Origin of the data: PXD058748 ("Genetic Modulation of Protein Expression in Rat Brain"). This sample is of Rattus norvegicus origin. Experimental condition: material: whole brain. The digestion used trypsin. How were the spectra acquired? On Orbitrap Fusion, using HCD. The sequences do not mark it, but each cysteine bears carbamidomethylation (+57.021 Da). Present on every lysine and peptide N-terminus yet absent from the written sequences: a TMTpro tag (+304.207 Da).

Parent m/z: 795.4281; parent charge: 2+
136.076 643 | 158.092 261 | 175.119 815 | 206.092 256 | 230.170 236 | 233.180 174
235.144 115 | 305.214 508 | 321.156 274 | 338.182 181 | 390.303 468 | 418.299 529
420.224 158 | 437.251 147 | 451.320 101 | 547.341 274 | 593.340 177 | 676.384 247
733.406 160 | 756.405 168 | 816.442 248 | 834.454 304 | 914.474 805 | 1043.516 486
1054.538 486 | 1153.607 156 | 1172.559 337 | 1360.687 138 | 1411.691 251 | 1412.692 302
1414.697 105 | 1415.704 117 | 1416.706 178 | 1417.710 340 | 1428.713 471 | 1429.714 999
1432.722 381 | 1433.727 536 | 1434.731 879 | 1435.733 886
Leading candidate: IEEGTYGVVYR (99%)
PTMs: only the fixed ones; Molecular formula: C66[13C]7H113N15[15N]2O22; Calculated mass: 1588.8422 Da; Bonds covered: 10 of 10
Ions assigned:
136.076 643 [imm. Y] | 158.092 261 [y1-NH3] | 175.119 815 [y1] | 206.092 256 [unassigned] | 230.170 236 [unassigned] | 233.180 174 [unassigned]
235.144 115 [unassigned] | 305.214 508 [whole tag] | 321.156 274 [y2-NH3] | 338.182 181 [y2] | 390.303 468 [a1] | 418.299 529 [b1]
420.224 158 [y3-NH3] | 437.251 147 [y3] | 451.320 101 [unassigned] | 547.341 274 [b2] | 593.340 177 [y5] | 676.384 247 [b3]
733.406 160 [b4] | 756.405 168 [y6] | 816.442 248 [b5-H2O] | 834.454 304 [b5] | 914.474 805 [y8] | 1043.516 486 [y9]
1054.538 486 [b7] | 1153.607 156 [b8] | 1172.559 337 [y10] | 1360.687 138 [unassigned] | 1411.691 251 [unassigned] | 1412.692 302 [unassigned]
1414.697 105 [unassigned] | 1415.704 117 [unassigned] | 1416.706 178 [unassigned] | 1417.710 340 [unassigned] | 1428.713 471 [unassigned] | 1429.714 999 [unassigned]
1432.722 381 [unassigned] | 1433.727 536 [unassigned] | 1434.731 879 [unassigned] | 1435.733 886 [unassigned]